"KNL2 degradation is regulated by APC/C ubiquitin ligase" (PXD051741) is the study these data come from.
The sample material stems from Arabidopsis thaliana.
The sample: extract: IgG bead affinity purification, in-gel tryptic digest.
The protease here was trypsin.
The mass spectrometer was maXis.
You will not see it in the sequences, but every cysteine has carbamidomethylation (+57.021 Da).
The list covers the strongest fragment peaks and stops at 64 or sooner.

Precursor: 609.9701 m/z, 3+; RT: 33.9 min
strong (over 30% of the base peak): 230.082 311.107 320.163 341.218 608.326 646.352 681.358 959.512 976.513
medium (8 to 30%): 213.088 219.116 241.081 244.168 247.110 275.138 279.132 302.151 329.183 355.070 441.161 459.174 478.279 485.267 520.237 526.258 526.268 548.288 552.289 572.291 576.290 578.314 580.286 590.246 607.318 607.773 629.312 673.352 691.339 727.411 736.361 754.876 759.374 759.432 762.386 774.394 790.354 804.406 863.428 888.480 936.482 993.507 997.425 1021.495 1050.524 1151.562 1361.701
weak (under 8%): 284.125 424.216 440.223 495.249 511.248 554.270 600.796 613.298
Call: GVYM(ox)PLTNSLEEHPPK
How sure: 99%
Other candidates: none found
Chemical formula: C81H126N20O26S
Calculated monoisotopic mass: 1826.8873 Da
Precursor mass error: +0.6 ppm
Matched intensity: 36%
Bonds covered: 10 of 15
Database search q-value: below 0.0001
Order not shown by the fragments: G1-Y3, P5-L6, S9-L10, P15-K16
Peak identities: y2 244.168, y3 341.218, y4 478.279, y5 607.318, y6 736.361, y8 936.482, y9 1050.524, y10 1151.562, y10 2+ 576.290, y12 1361.701, y12 2+ 681.358, y13 2+ 754.876, b3 320.163, b3-H2O 302.151, int LTN 329.183